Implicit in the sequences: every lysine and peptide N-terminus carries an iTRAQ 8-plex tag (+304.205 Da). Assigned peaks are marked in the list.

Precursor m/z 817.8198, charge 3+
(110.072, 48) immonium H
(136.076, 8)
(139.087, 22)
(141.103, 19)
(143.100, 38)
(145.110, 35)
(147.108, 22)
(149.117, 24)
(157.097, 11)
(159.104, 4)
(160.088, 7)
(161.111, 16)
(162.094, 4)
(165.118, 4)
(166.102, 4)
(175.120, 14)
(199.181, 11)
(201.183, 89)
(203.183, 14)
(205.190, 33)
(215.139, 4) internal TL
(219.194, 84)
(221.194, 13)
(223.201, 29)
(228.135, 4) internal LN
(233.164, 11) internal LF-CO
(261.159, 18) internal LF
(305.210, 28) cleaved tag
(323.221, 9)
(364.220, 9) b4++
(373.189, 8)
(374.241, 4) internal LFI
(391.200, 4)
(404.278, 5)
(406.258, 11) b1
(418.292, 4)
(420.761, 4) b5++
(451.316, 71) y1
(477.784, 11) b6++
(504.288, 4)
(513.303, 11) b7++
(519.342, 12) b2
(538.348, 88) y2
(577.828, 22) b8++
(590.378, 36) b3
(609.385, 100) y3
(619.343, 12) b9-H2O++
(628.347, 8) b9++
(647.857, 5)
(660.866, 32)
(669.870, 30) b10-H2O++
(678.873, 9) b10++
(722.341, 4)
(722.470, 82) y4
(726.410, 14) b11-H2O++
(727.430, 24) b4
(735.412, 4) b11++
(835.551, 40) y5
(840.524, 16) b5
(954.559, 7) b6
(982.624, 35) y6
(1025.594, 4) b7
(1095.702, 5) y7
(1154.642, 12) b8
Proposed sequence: TLAHLNAETTLFIIASK (firm)
PTMs: only the fixed ones
Mass error: +0.7 ppm
Share of listed intensity explained: 58%
Cleavages seen: 16 of 16
Observed mass: 2450.438 Da
Order not fixed by the main ion series: none

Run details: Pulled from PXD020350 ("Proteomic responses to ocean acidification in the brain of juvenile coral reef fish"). Biological source: Acanthochromis polyacanthus. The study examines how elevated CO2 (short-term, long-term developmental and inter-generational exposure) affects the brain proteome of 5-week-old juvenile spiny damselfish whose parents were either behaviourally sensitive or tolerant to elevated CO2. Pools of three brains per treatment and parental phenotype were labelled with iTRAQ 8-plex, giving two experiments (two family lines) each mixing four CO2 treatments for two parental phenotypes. Experimental condition: material: whole brain; time: juvenile, 5 weeks old; extract: protein, tryptic peptides, SCX fractionated; mixed channels: control and elevated CO2 (short-term, long-term, inter-generational) for sensitive and tolerant parental phenotypes. Digest: trypsin. The peptides were measured on Q Exactive HF.